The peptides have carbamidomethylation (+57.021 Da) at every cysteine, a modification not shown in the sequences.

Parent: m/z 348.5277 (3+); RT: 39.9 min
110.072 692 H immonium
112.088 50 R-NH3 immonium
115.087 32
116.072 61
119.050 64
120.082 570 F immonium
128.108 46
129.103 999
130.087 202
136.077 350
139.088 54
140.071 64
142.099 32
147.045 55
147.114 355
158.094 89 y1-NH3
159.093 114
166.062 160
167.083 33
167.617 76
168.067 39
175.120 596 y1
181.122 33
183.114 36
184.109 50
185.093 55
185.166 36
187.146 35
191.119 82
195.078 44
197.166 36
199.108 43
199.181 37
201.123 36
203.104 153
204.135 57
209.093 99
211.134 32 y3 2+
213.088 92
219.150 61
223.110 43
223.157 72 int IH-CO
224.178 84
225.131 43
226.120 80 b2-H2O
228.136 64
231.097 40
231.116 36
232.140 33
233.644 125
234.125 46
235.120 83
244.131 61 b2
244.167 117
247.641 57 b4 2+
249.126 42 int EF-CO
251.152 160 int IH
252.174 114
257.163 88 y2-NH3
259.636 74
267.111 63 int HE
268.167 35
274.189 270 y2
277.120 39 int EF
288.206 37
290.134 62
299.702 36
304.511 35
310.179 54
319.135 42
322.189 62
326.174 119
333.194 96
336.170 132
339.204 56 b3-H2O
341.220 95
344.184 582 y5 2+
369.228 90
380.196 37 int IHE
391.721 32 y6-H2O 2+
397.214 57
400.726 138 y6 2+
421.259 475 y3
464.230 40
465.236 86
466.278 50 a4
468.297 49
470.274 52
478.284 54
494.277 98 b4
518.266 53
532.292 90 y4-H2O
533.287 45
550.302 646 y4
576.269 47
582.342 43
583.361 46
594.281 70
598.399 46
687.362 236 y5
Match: DKIHEFVR [confident]
Cleavages seen: 6 of 7 | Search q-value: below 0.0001 | Neutral mass: 1042.561 Da | Stretches of unproven order: D1-K2

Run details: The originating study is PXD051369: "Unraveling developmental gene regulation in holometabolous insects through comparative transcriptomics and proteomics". Sample from Bombyx mori. The sample: material: whole animal; time: egg, freshly laid (white); stage: egg. Digestion: trypsin. Instrument used: Orbitrap Exploris 480. Fragmentation used: HCD.